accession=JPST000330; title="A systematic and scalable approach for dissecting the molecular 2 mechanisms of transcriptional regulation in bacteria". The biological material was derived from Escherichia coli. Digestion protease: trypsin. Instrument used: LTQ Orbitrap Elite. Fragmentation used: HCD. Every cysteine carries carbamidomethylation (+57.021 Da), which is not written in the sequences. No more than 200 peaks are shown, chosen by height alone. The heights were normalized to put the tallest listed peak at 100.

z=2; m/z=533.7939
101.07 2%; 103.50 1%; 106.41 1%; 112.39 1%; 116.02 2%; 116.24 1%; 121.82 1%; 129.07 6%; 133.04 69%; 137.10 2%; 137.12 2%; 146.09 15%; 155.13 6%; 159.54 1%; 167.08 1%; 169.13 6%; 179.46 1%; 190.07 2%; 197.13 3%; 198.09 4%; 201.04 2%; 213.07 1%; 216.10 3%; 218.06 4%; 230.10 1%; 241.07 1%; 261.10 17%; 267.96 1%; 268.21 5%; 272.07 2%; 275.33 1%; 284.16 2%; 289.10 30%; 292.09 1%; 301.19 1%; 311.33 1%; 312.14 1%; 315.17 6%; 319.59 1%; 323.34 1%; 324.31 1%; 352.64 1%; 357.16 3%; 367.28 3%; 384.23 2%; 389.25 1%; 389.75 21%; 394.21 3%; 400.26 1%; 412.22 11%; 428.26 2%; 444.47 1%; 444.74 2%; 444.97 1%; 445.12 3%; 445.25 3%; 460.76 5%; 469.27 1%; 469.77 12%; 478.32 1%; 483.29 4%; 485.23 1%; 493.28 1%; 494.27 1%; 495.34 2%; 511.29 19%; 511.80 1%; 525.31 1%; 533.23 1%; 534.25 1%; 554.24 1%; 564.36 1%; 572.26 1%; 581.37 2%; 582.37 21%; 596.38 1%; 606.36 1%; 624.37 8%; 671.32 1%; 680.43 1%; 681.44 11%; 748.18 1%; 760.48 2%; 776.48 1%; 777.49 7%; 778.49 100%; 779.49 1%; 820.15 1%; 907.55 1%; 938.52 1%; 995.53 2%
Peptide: AGCPVSQVLK[Label:13C(6)15N(2)]
Match confidence: very strong
Mods: a heavy SILAC label on K10; Chemical formula: C39[13C]6H79N11[15N]2O14S; Organism: Escherichia coli; Order taken from the database: A1-G2
What each peak is: 155.13 y1 +K[Label:13C(6)15N(2)], 268.21 y2 +L, 367.28 y3 +V, 495.34 y4 +Q, 582.37 y5 +S, 681.44 y6 +V, 778.49 y7 +P, 389.75 y7(2+), 938.52 y8 +C, 469.77 y8(2+), 129.07 b2 +AG, 289.10 b3 +C, 137.12 y1-H2O, 564.36 y5-H2O, 760.48 y7-H2O, 460.76 y8-H2O(2+), 554.24 b6-H2O, 101.07 a2, 261.10 a3, 169.13 int. PV-CO, 190.07 int. GC-CO, 197.13 int. PV, 198.09 int. SQ-H2O, 216.10 int. SQ, 218.06 int. GC, 284.16 int. PVS, 315.17 int. VSQ, 357.16 int. CPV, 412.22 int. PVSQ, 428.26 int. SQVL, 511.29 int. PVSQV, 624.37 int. PVSQVL, 133.04 imm. C(cam), 779.49 y7 13C